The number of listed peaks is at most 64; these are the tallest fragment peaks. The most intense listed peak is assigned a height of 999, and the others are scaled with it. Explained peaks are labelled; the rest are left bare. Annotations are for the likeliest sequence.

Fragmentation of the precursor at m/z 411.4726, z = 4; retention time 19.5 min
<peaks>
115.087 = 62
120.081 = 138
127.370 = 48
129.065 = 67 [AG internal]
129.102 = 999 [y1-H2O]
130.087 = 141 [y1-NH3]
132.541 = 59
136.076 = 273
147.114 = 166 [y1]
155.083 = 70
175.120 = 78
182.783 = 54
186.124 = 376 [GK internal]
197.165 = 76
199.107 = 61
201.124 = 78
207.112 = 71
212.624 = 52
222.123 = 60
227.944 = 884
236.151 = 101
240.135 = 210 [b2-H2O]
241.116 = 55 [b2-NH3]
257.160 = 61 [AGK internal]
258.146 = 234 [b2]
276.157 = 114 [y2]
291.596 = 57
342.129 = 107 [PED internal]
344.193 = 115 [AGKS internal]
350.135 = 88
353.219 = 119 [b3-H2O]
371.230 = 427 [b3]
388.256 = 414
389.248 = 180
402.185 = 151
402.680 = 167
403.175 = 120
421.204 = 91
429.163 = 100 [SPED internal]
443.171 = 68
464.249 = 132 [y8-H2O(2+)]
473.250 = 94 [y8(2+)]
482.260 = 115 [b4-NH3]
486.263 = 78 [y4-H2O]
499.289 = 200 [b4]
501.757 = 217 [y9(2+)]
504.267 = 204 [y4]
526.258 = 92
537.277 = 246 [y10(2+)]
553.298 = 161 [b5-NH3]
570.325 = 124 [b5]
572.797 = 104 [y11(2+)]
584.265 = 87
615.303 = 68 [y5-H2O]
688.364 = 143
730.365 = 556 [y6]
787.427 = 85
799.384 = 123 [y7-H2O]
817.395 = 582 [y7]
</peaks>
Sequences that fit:
* KELQAAGKSPEDLEK	99%
Modified residues: none; Chemical formula: C70H119N19O26; Error: +2.4 ppm; Backbone bonds with an ion: 11 of 14; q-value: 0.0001; Measured neutral mass: 1641.861 Da; Order not fixed by the main ion series: K1-E2, P10-E11, D12-L13

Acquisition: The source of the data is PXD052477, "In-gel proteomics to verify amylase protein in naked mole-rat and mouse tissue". Species listed for the study: Mus musculus and Heterocephalus glaber. Experimental condition: extract: in-gel tryptic digest. The proteins had been digested by trypsin. Fragmentation by HCD; spectra measured on Orbitrap Exploris 480.